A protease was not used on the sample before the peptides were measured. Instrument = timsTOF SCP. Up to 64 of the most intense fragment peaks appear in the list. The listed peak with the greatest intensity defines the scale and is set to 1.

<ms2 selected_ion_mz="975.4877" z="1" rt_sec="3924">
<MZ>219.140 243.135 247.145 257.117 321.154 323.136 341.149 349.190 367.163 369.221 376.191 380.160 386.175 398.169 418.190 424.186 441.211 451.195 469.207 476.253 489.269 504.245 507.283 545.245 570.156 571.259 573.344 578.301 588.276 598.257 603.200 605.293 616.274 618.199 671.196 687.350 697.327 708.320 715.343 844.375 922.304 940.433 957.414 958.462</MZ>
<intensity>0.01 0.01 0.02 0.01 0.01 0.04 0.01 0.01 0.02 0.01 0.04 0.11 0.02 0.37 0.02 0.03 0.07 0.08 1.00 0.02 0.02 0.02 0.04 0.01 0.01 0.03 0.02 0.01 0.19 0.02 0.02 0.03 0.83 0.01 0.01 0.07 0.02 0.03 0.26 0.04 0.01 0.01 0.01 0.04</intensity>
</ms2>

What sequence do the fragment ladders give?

With a charge of 1+, the precursor at m/z 975.4877 amounts to 974.480 Da as a neutral molecule.

Starting from a proton (1.007), the b series reads from the N-terminus:
b? 341.149: +340.142 = a gap of unknown composition
b? 398.169: +57.020 = G
b? 469.207: +71.038 = A
b? 616.274: +147.067 = F
b? 715.343: +99.069 = V
b? 844.375: +129.032 = E
From the end of the b ladder to the whole peptide (MH+, less water): 113.10 = L/I

So far the sequence reads {340.142}GAFVEL, with masses in place of the unread parts. L = Leu or Ile.

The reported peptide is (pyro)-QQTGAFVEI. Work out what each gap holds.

(pyro)-QQT weighs 340.138, for the gap of 340.142.
The whole peptide comes to 974.471 Da, against 974.480 measured.

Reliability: 99%
Assignments:
* 507.283 = y4
* 341.149 = b3
* 398.169 = b4
* 469.207 = b5
* 616.274 = b6
* 715.343 = b7
* 844.375 = b8
* 243.135 = y2-18
* 489.269 = y4-18
* 380.160 = b4-18
* 451.195 = b5-18
* 598.257 = b6-18
* 697.327 = b7-18
* 441.211 = a5
* 588.276 = a6
* 687.350 = a7
* 958.462 = precursor-17
* 247.145 = internal FV
* 376.191 = internal FVE